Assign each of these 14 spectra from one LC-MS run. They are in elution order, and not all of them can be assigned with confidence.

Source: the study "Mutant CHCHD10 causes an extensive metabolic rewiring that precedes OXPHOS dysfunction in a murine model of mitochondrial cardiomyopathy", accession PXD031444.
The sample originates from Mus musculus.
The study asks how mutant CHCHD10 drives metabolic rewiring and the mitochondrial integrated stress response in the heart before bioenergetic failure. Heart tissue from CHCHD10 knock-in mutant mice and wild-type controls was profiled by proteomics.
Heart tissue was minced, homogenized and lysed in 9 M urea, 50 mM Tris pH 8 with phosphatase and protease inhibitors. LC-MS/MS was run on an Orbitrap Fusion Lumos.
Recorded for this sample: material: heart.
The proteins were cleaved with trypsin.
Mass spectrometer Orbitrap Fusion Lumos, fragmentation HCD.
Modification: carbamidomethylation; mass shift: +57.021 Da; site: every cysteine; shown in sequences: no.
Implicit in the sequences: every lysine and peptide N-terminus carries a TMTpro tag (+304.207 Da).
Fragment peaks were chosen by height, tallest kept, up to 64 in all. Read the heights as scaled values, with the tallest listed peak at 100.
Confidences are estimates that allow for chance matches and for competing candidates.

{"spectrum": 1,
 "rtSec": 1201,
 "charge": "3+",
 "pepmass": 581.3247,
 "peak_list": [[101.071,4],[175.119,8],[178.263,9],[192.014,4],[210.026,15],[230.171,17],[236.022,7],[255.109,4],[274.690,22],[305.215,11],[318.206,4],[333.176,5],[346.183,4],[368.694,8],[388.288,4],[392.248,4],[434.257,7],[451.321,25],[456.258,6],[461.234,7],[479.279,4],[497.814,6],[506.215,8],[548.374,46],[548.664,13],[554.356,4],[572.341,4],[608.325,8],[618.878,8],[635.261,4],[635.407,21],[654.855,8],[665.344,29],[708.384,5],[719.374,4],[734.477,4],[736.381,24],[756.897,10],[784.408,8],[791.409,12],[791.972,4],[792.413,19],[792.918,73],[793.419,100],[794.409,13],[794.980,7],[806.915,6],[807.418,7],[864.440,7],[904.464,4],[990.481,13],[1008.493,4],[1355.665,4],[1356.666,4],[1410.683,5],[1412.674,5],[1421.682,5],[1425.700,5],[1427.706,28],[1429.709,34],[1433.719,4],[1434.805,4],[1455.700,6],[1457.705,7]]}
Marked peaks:
mz,ion
175.12,y1
346.18,y4
506.22,y5
635.26,y6
654.86,y10²⁺
434.26,b1
497.81,b4²⁺
554.36,b5²⁺
618.88,b6²⁺
305.22,whole tag
Best candidate: EGAKLECGGGR
ID confidence: 90%
Formula: C60[13C]14H126N18[15N]4O23S; Intensity explained: 9%

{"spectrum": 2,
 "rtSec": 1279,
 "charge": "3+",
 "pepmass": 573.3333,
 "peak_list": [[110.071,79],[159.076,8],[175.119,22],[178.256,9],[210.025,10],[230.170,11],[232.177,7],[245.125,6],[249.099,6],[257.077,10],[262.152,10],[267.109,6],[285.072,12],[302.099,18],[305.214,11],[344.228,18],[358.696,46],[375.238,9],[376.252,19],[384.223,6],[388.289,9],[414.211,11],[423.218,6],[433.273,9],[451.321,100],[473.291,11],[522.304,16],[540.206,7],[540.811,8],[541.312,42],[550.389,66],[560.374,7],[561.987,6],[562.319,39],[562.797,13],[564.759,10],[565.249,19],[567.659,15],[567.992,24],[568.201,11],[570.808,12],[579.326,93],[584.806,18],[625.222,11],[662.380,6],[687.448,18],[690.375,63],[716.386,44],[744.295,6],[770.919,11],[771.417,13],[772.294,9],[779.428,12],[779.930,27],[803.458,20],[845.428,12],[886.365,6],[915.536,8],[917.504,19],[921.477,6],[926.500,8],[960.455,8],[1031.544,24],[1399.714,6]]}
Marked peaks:
mz,ion
451.32,y1
550.39,y2
687.45,y3
344.23,y3²⁺
915.54,y5
376.25,b1
433.27,b2
562.32,b3
690.38,b4
803.46,b5
917.50,b6
1031.54,b7
584.81,b8²⁺
662.38,a4
567.66,p-NH3³⁺
110.07,imm H
305.21,whole tag
567.99,p-NH3³⁺ iso1
Best candidate: AGEQINNHVK
ID confidence: 99%
Formula: C62[13C]14H126N18[15N]4O22; Intensity explained: 46%

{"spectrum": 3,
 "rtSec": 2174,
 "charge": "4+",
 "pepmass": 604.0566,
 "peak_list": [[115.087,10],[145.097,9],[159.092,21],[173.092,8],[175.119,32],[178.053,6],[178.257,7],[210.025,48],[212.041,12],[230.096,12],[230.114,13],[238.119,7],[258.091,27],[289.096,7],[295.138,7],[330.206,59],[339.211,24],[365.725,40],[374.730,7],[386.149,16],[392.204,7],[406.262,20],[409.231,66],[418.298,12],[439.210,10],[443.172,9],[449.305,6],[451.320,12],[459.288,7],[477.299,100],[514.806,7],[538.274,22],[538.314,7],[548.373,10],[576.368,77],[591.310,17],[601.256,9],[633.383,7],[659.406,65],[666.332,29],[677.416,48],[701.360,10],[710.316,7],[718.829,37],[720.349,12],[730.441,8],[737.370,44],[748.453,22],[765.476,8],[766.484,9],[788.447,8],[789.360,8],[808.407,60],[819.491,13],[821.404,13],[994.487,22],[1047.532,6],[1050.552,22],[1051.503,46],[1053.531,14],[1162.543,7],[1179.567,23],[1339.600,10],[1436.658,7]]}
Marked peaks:
mz,ion
175.12,y1
409.23,y3
538.27,y4
666.33,y5
737.37,y6
808.41,y7
994.49,y8
1051.50,y9
1179.57,y10
1339.60,y11
1436.66,y12
718.83,y12²⁺
406.26,b1
477.30,b2
576.37,b3
677.42,b4
748.45,b5
819.49,b6
392.20,y3-NH3
720.35,y6-NH3
1162.54,y10-NH3
710.32,y12-NH3²⁺
459.29,b2-H2O
659.41,b4-H2O
730.44,b5-H2O
449.31,a2
548.37,a3
145.10,int TA-CO
173.09,int TA
230.10,int PC-CO
230.11,int AGT
258.09,int PC
289.10,int CQ
386.15,int PCQ
443.17,int PCQG
159.09,imm W
Best candidate: TAVTAAGTPCQGWAAQEPHR
ID confidence: 99%
Formula: C97[13C]7H162N30[15N]2O32S; Intensity explained: 69%; Organism: Mus musculus

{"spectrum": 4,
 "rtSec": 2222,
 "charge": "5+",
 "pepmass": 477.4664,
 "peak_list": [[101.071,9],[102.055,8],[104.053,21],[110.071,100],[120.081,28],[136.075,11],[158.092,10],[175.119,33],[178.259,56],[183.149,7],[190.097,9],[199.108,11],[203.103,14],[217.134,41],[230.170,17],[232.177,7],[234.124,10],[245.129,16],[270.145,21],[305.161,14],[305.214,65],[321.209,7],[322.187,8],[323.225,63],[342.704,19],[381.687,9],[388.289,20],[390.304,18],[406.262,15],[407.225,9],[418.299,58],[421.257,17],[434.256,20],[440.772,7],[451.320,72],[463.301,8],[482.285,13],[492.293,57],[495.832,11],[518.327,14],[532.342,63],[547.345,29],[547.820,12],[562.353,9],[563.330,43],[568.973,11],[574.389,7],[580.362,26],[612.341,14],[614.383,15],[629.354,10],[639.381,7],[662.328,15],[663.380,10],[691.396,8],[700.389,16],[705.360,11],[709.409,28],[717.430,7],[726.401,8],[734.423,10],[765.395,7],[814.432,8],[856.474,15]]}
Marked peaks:
mz,ion
175.12,y1
322.19,y2
421.26,y3
492.29,y4
563.33,y5
700.39,y6
814.43,y7
418.30,b1
532.34,b2
663.38,b3
158.09,y1-NH3
305.16,y2-NH3
390.30,a1
101.07,imm Q
104.05,imm M
110.07,imm H
120.08,imm F
305.21,whole tag
Best candidate: LNMQKSMQNHAAVFR
ID confidence: 99%
Formula: C91[13C]14H173N27[15N]4O27S2; Intensity explained: 43%; Organism: Mus musculus

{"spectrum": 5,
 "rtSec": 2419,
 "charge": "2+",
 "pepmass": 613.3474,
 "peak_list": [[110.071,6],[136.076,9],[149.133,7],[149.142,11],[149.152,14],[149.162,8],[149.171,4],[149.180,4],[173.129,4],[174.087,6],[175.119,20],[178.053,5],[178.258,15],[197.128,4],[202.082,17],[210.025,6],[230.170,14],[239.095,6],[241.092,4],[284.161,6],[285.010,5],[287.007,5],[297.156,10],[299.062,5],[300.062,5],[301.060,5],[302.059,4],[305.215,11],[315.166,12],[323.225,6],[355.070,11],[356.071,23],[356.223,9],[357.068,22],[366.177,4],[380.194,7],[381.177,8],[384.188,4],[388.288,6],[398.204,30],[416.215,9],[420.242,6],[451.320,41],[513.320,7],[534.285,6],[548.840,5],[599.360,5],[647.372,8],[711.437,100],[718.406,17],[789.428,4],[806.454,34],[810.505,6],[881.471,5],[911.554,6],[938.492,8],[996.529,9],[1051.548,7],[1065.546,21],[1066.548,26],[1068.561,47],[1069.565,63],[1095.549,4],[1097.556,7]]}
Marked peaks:
mz,ion
175.12,y1
806.45,y7
420.24,b1
534.29,b2
647.37,b3
718.41,b4
881.47,b5
938.49,b6
789.43,y7-NH3
136.08,imm Y
305.22,whole tag
Best candidate: DNIAYGLR
ID confidence: 90%
Formula: C48[13C]7H89N13[15N]2O16; Intensity explained: 16%; Organism: Mus musculus

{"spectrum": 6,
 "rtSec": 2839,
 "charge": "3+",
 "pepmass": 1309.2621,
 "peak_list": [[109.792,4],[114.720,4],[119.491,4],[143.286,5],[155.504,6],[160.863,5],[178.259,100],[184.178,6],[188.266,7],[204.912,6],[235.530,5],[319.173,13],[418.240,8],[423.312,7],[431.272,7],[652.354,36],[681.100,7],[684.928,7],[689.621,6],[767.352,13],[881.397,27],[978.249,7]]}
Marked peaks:
mz,ion
319.17,y3
418.24,y4
652.35,y6
767.35,b4
881.40,b5
Best candidate: ACACNPYGTVQQQSSCNPVTGQCQCLPHVSGR
ID confidence: 60%

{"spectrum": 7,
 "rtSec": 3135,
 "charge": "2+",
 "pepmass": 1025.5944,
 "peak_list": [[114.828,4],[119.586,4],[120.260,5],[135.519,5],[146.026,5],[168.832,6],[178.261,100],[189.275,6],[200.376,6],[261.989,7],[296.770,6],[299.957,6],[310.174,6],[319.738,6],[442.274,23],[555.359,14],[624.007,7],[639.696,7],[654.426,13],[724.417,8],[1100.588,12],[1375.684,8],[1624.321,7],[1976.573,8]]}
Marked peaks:
mz,ion
724.42,y4
442.27,b1
555.36,b2
654.43,b3
1100.59,b7
Best candidate: HLVTSEELISEGK
ID confidence: 90%
Formula: C78[13C]14H154N18[15N]4O29; Intensity explained: 25%; Organism: Mus musculus

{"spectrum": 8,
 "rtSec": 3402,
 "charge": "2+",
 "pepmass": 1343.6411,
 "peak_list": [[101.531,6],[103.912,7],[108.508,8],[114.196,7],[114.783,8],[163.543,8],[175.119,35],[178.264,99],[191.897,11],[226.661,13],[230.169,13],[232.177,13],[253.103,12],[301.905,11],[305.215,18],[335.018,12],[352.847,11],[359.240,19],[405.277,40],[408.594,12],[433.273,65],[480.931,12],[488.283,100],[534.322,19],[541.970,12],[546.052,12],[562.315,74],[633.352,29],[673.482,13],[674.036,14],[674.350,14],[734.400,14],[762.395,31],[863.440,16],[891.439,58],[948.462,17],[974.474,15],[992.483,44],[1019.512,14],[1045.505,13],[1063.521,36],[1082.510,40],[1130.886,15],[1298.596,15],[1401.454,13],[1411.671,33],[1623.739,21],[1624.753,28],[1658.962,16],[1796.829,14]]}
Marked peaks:
mz,ion
175.12,y1
359.24,y3
488.28,y4
674.35,y6
1082.51,y10
1298.60,y12
1411.67,y13
1623.74,y15
433.27,b1
562.32,b2
633.35,b3
762.40,b4
891.44,b5
992.48,b6
1063.52,b7
974.47,b6-H2O
1045.51,b7-H2O
405.28,a1
534.32,a2
734.40,a4
863.44,a5
305.22,whole tag
1624.75,y15 iso1
Best candidate: QEAEETAPDLSEGYSTADELAR
ID confidence: 99%
Formula: C106[13C]7H177N27[15N]2O46; Intensity explained: 66%; Organism: Mus musculus

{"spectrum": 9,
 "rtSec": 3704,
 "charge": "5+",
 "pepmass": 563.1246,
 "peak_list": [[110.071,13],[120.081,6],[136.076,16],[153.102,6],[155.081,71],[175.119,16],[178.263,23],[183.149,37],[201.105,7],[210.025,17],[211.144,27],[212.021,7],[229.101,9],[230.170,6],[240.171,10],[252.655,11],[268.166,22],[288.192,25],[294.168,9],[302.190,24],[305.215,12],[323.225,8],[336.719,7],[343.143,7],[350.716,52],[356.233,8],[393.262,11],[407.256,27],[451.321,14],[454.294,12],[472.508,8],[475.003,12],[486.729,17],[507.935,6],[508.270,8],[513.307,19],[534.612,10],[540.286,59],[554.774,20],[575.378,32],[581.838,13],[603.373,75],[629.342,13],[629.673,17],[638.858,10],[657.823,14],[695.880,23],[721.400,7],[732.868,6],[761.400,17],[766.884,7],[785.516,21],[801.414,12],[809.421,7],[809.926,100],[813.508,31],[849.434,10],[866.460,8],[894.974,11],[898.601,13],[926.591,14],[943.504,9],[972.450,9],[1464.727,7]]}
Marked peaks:
mz,ion
175.12,y1
721.40,y6
657.82,y11²⁺
356.23,b3²⁺
454.29,b5²⁺
110.07,imm H
136.08,imm Y
305.22,whole tag
Best candidate: HRIPVPILPGLPMNNHGNYIVR
ID confidence: 60%

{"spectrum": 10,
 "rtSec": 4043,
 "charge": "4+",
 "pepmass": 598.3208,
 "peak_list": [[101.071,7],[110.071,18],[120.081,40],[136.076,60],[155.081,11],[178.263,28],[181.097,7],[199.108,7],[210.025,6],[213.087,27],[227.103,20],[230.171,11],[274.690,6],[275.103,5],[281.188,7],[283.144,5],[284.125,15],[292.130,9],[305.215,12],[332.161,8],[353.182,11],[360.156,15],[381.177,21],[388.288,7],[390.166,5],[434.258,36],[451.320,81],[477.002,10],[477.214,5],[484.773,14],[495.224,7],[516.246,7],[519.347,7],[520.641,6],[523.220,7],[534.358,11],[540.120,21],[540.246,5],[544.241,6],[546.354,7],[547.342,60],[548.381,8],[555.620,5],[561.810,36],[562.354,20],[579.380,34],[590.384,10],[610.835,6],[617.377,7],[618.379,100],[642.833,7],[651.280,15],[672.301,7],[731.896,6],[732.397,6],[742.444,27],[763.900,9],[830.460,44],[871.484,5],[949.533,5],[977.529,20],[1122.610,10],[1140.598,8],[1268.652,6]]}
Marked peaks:
mz,ion
451.32,y1
579.38,y2
742.44,y3
871.48,y4
484.77,y5²⁺
1122.61,y7
561.81,y7²⁺
434.26,b1
547.34,b2
618.38,b3
830.46,b5
977.53,b6
1140.60,b7
1268.65,b8
562.35,y2-NH3
519.35,a2
590.38,a3
949.53,a6
155.08,int PG
199.11,int PE-CO
213.09,int PD
227.10,int PE
284.13,int APD
292.13,int YQ
360.16,int PDF
381.18,int PGPE
390.17,int PEY
523.22,int PDFY
544.24,int PGPEY
651.28,int PDFYQ
672.30,int PGPEYQ
101.07,imm Q
120.08,imm F
136.08,imm Y
305.22,whole tag
Best candidate: ELAPDFYQPGPEYQK
ID confidence: 99%
Formula: C99[13C]14H166N20[15N]4O32; Intensity explained: 76%; Organism: Mus musculus

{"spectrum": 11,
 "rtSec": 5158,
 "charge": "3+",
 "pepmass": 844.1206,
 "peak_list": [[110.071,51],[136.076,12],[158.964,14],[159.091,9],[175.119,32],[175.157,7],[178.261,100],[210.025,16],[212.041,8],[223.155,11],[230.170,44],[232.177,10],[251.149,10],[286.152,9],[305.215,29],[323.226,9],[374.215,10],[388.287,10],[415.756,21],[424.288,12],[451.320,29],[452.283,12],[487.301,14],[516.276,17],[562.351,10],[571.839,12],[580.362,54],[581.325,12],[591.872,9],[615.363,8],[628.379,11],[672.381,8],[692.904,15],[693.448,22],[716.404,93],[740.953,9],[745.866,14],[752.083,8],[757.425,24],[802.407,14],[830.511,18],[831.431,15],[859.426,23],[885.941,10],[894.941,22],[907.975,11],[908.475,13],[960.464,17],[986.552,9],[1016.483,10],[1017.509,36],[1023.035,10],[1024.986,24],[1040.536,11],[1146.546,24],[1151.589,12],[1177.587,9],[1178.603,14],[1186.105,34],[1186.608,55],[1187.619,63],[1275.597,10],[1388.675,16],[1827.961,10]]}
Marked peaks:
mz,ion
175.12,y1
374.22,y3
487.30,y4
615.36,y5
716.40,y6
831.43,y7
1017.51,y8
1146.55,y9
1275.60,y10
1388.68,y11
452.28,b1
581.33,b2
571.84,b4²⁺
628.38,b5²⁺
692.90,b6²⁺
757.43,b7²⁺
907.98,b9²⁺
286.15,y2-NH3
424.29,a1
159.09,imm W
305.22,whole tag
908.48,b9²⁺ iso1
Best candidate: FEKELEEWDTQLAQR
ID confidence: 99%
Formula: C101[13C]14H178N24[15N]4O35; Intensity explained: 33%; Organism: Mus musculus

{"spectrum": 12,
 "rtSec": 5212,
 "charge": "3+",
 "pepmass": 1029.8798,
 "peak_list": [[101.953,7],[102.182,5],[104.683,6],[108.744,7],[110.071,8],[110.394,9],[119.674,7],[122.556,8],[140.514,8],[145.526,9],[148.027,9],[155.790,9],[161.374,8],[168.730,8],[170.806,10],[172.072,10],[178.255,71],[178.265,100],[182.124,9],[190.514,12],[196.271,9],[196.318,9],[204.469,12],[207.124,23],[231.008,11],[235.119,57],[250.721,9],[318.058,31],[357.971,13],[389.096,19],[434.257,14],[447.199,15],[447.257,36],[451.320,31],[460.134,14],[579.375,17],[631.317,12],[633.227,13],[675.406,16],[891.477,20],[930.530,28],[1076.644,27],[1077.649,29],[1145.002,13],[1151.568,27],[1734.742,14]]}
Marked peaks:
mz,ion
451.32,y1
579.38,y2
1076.64,y7
434.26,b1
675.41,b3
891.48,b5
1151.57,b7
110.07,imm H
1077.65,y7 iso1
Best candidate: ELQSEMEVMAPDPHLPVGMIQK
ID confidence: 90%
Formula: C123[13C]14H225N29[15N]4O40S3; Intensity explained: 22%; Organism: Mus musculus

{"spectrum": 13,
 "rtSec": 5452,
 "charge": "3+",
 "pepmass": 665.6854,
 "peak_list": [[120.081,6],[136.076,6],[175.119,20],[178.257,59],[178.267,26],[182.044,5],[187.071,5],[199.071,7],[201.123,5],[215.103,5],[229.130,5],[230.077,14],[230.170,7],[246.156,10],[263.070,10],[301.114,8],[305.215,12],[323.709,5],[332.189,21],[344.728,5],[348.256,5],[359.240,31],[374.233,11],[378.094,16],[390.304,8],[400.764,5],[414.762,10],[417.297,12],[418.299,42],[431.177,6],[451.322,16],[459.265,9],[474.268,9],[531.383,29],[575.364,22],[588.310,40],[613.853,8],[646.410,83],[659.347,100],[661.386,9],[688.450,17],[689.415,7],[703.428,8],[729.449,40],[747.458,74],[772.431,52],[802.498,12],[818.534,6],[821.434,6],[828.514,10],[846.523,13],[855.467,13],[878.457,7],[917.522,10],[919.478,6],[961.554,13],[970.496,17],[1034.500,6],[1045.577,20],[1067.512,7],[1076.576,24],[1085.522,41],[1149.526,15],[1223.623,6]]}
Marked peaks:
mz,ion
175.12,y1
246.16,y2
359.24,y3
474.27,y4
588.31,y5
659.35,y6
772.43,y7
1034.50,y9
1149.53,y10
418.30,b1
531.38,b2
646.41,b3
747.46,b4
846.52,b5
961.55,b6
1076.58,b7
1223.62,b8
229.13,y2-NH3
855.47,y8-CH4SO
970.50,y9-CH4SO
1085.52,y10-CH4SO
729.45,b4-H2O
828.51,b5-H2O
390.30,a1
818.53,a5
201.12,int TV
215.10,int VD
230.08,int ND
263.07,int DM[+15.9949]
301.11,int AND
378.09,int DDM[+15.9949]
431.18,int DTVD
305.22,whole tag
Best candidate: LLDTVDDM[+15.9949]LANDIAR
ID confidence: 99%
Formula: C78[13C]7H144N20[15N]2O30S; Intensity explained: 69%; Organism: Mus musculus

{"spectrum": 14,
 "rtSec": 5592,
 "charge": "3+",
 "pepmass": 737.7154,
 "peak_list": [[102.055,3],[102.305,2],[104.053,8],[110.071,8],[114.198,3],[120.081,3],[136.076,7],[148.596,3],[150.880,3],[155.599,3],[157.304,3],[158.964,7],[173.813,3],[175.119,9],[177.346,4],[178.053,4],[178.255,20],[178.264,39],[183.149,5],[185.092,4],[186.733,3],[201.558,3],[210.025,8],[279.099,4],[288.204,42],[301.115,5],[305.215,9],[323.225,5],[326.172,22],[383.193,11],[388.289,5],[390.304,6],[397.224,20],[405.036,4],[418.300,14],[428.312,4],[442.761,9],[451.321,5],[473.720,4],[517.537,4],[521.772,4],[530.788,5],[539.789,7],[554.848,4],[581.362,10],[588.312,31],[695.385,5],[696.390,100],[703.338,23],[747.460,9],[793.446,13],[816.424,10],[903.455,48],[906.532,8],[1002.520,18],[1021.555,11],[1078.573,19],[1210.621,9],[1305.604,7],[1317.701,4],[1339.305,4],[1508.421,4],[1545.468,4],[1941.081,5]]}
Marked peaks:
mz,ion
175.12,y1
288.20,y2
588.31,y5
703.34,y6
816.42,y7
903.46,y8
1002.52,y9
1305.60,y12
418.30,b1
581.36,b2
696.39,b3
793.45,b4
906.53,b5
1021.56,b6
1078.57,b7
390.30,a1
279.10,int YD
301.12,int DGQ
326.17,int DPL
383.19,int PLDG
104.05,imm M
136.08,imm Y
305.22,whole tag
Best candidate: LYDPLDGMVSIDGQDIR
ID confidence: 99%
Formula: C90[13C]7H156N22[15N]2O32S; Intensity explained: 63%; Organism: Mus musculus